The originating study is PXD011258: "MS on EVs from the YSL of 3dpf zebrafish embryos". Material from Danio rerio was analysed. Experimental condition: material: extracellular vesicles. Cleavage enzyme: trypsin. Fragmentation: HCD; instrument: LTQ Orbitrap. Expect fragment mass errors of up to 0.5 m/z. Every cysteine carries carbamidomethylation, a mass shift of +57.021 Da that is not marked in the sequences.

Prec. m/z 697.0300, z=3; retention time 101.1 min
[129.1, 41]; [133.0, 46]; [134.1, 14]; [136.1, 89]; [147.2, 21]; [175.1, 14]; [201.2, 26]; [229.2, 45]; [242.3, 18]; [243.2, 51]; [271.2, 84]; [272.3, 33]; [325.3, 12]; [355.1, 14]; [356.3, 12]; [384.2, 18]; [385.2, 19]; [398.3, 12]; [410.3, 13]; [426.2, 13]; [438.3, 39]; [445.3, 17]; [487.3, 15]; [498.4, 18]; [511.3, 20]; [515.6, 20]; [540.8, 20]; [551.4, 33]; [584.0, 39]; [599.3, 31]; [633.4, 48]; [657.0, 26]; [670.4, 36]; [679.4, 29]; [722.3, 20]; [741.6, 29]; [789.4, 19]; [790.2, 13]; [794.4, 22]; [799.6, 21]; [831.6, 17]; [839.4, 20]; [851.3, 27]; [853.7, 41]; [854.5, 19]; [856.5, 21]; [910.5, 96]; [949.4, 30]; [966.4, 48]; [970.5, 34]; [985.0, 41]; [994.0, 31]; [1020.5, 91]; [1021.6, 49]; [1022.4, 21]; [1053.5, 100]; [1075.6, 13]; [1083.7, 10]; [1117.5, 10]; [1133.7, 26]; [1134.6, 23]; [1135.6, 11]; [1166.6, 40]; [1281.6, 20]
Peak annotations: y1 +K (147.2) | y7 (794.4) | y9 +PE (1020.5) | y10 +L (1133.7) | y14++ (789.4) | y15++ +E (853.7) | y16++ +L (910.5) | b2 +[Acetyl]-VE (271.2) | b3 +L (384.2) | b10 (1166.6) | b10++ (584.0) | b15++ (851.3) | y1-H2O (129.1) | a2 (243.2) | y9 iso1 (1021.6) | y10 iso1 (1134.6)
ID: [Acetyl]-VELESDIKLPEMTSSIQK - fairly confident, 85%
Modified residues: acetylation on the N-terminus | Chemical formula: C90H153N21O33S | Error: +1.0 ppm | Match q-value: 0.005 | Taxon: Danio rerio | Observed mass: 2088.068 Da | Order not fixed by the main ion series: V1-E2, S5-K8, M12-S15, I16-Q17